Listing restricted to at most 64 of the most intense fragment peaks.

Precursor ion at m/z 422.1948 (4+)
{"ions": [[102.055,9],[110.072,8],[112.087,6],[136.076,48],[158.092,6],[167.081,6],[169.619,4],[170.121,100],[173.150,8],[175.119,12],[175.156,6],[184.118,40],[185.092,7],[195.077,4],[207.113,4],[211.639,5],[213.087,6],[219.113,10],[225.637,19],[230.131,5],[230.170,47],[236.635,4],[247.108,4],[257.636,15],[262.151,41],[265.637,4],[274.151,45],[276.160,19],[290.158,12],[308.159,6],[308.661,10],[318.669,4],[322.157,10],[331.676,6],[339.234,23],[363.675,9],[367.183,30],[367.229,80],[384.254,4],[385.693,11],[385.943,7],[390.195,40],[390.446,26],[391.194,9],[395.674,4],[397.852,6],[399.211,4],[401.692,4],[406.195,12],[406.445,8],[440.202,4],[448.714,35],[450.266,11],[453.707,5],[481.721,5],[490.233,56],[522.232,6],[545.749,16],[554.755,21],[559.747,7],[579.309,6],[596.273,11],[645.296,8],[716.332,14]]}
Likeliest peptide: (tmt)-HM(ox)EM(ox)YADRESR (near certain, 99%)
Modified residues: a TMT 6/10/11-plex tag on the N-terminus, oxidation on M2 and oxidation on M4 | Calculated monoisotopic mass: 1684.7500 Da | Mass error: +0.0 ppm | Explained intensity: 59% | Bond coverage: 9 of 10 | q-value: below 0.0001 | From protein: Acetyl-CoA carboxylase 1 (Acaca, Q5SWU9) | Residues: 2103-2113
Fragment ions: 367.229 (b1) | 490.233 (y8-CH4SO^2) | 136.076 (immonium Y) | 230.170 (whole tag) | 274.151 (y4^2) | 262.151 (y2) | 184.118 (b1^2) | 448.714 (y7^2) | 367.183 (y6^2) | 339.234 (a1) | 257.636 (b2^2) | 716.332 (y6-NH3) | 175.119 (y1) | 406.195 (parent-CH4SO^4) | 450.266 (b2-CH4SO) | 322.157 (b3^2) | 391.194 (y3) | 102.055 (immonium E) | 110.072 (immonium H) | 645.296 (y5-NH3) | 406.445 (parent-CH4SO^4 13C) | 579.309 (b3-CH4SO) | 112.087 (immonium R-NH3) | 158.092 (y1-NH3) | 522.232 (y8^2) | 265.637 (y4-NH3^2) | 395.674 (b4^2) | 440.202 (y7-NH3^2)

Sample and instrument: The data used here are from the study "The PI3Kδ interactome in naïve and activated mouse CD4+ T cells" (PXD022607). This sample is of Mus musculus origin. Sample conditions: material: CD4+ T cell blasts; extract: streptavidin affinity purification; mixed: p110δ-AviTag vs control pull-down, unstimulated vs TCR-stimulated. Proteolytic enzyme: trypsin. MS/MS on Q Exactive Plus, fragmentation by HCD.